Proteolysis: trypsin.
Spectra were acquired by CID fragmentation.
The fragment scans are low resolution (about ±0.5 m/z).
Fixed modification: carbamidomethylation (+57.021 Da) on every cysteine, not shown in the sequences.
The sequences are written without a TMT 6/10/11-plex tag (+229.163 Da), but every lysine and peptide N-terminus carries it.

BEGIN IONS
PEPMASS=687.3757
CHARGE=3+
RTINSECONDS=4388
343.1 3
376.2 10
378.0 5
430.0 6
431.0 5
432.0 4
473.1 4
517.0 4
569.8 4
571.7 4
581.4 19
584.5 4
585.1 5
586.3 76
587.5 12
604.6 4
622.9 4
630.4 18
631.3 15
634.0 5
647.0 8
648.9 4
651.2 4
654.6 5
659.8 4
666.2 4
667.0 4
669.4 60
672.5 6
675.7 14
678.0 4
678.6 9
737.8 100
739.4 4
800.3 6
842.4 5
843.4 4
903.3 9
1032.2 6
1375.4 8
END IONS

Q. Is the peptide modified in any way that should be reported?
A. Modifications to report: none.

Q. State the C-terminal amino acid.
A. Residue: lysine (K).

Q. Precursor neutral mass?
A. 2059.105 Da, obtained as 3 × (m/z − 1.00728).

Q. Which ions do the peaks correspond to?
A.
mz,ion
376.2,y(1)
586.3,y(3)
343.1,y(4)^2
800.3,y(5)
647.0,b(4)
903.3,b(7)
1032.2,b(8)
581.4,b(9)^2
630.4,b(10)^2
1375.4,b(11)
737.8,b(12)^2
587.5,y(3) isotope

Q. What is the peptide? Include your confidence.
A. GSCIANAEEVDVPIK
Certainty: near certain